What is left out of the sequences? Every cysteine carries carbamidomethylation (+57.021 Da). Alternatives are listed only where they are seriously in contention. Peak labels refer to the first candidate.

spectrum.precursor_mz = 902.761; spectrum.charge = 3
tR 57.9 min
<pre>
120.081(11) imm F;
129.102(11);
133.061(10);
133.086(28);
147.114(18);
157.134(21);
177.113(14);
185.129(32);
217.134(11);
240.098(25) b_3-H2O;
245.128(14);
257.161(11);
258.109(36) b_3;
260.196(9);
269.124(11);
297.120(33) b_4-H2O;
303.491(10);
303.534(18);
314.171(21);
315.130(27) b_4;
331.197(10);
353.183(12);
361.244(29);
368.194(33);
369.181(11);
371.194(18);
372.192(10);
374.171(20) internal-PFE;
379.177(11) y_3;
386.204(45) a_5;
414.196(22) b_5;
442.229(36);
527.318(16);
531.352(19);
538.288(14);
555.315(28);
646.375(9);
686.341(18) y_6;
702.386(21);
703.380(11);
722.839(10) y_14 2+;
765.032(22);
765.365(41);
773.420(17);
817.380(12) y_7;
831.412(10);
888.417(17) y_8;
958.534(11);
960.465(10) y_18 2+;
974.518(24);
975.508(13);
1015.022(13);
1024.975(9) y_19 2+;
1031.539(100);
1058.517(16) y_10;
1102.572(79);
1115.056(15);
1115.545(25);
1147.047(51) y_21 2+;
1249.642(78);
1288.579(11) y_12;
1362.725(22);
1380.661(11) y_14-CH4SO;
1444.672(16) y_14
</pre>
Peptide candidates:
1. EAGGVPFEFNTIGVDDGIAMGHIGM[Oxidation]R (high, 90%)
Calculated monoisotopic mass: 2705.2578 Da; Matched intensity: 29%; Bond coverage: 12 of 25; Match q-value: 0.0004; Observed mass: 2705.261 Da; Residues the ladder does not order: E1-G3, P6-F7, F9-I12, G13-V14, G17-I18, G21-I23, G24-R26

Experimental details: The sample was obtained from Cohnella sp. Enzymatic digestion was performed using trypsin. Instrument: Q Exactive HF, HCD.